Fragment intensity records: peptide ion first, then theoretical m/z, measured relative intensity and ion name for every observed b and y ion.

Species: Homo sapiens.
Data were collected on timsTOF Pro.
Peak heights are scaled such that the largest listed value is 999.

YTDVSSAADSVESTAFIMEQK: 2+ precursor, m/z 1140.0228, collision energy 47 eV
380.145 722 b3
479.214 630 b4
535.254 407 y4
648.339 476 y5
653.278 999 b6
724.315 415 b7
795.352 807 b8
866.444 223 y7
910.379 369 b9
967.492 69 y8
1054.524 353 y9
1096.479 615 b11
1183.566 400 y10
1484.694 323 y13
1555.731 138 y14

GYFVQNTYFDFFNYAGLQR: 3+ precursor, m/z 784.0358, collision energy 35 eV
368.160 219 b3
473.283 587 y4
544.320 999 y5
707.383 833 y6
709.330 456 b6
821.426 245 y7
968.495 614 y8
973.441 648 b8
1115.563 535 y9
1230.590 526 y10

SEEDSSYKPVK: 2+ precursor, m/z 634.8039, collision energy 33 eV
343.234 538 y3
346.124 999 b3
461.151 521 b4
548.183 888 b5
634.392 649 y5
721.424 546 y6
808.456 444 y7
923.483 367 y8
1052.526 973 y9

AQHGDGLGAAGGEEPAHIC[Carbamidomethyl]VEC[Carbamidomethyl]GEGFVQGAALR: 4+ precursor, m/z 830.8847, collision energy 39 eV
337.162 205 b3
357.716 999 y7^2
430.277 433 y4
487.299 534 y5
509.210 397 b5
615.357 890 y6
625.773 552 b14^2
679.316 620 b7
697.330 429 y13^2
714.426 543 y7
736.337 415 b8
778.348 287 b17^2
807.374 265 b9
861.494 488 y8
878.411 274 b10
914.905 392 b19^2
918.516 433 y9
935.433 306 b11
964.439 155 b20^2
992.454 351 b12
1028.961 260 b21^2
1035.996 452 y19^2
1104.580 287 y11
1108.976 461 b22^2
1121.497 128 b13
1137.487 351 b23^2
1165.039 593 y21^2
1202.008 666 b24^2
1222.060 260 y23^2
1230.519 447 b25^2
1250.540 379 b14
1257.579 420 y24^2
1264.610 228 y12
1304.053 351 b26^2
1353.587 461 b27^2
1393.653 319 y13
1481.646 237 b30^2

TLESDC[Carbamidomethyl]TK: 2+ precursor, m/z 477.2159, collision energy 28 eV
408.191 999 y3
523.218 915 y4
610.250 233 y5
739.293 794 y6
852.377 747 y7

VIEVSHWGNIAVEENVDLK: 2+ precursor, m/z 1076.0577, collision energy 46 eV
260.197 981 y2
342.202 938 b3
375.224 999 y3
441.271 622 b4
588.335 806 y5
665.362 999 b6
717.378 535 y6
846.420 929 y7
851.441 929 b7
908.462 639 b8
945.489 447 y8
1016.526 570 y9
1022.505 710 b9
1129.610 508 y10
1135.589 394 b10
1206.627 421 b11
1300.674 491 y12
1305.695 666 b12
1434.738 254 b13
1486.754 254 y13
1563.780 894 b14
1677.823 727 b15

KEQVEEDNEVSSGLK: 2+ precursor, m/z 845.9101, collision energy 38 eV
260.197 877 y2
386.203 677 b3
485.272 843 b4
491.282 777 y5
614.314 966 b5
948.463 721 y9
1077.506 821 y10
1206.548 999 y11
1305.617 477 y12

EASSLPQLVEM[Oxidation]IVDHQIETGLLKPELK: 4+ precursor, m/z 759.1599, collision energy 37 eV
486.292 477 y4
727.471 888 y6
753.438 999 y13^2
990.545 646 y17^2
998.624 59 y9
1055.067 353 y18^2
1127.667 424 y10

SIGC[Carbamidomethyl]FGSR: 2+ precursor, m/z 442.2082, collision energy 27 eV
262.151 96 y2
319.172 120 y3
466.241 528 y4
626.271 64 y5
683.293 999 y6
796.377 117 y7

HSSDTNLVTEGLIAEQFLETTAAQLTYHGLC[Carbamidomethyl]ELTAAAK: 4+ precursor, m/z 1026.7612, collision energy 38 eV
571.260 747 b11^2
627.802 886 b12^2
684.344 886 b13^2
719.862 964 b14^2
755.332 599 b7
854.400 756 b8
909.464 721 y17^2
921.947 530 b17^2
955.448 556 b9
1010.512 573 y19^2
1075.033 678 y20^2
1131.575 591 y21^2
1141.512 96 b11
1205.110 782 y22^2
1254.596 513 b12
1333.657 999 y12
1438.717 374 b14
1510.774 573 y28^2

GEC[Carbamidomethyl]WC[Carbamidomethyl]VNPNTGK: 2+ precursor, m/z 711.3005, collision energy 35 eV
347.102 999 b3
516.278 585 y5
630.321 451 y6
729.389 849 y7
792.280 398 b6
889.420 532 y8
906.323 419 b7
1075.499 451 y9
1235.530 247 y10

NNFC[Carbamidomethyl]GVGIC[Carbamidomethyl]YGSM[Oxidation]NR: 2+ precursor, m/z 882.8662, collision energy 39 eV
289.162 999 y2
376.162 926 b3
436.197 853 y3
593.214 926 b5
692.282 950 b6
1073.450 621 y9
1229.540 463 y11
1389.571 962 y12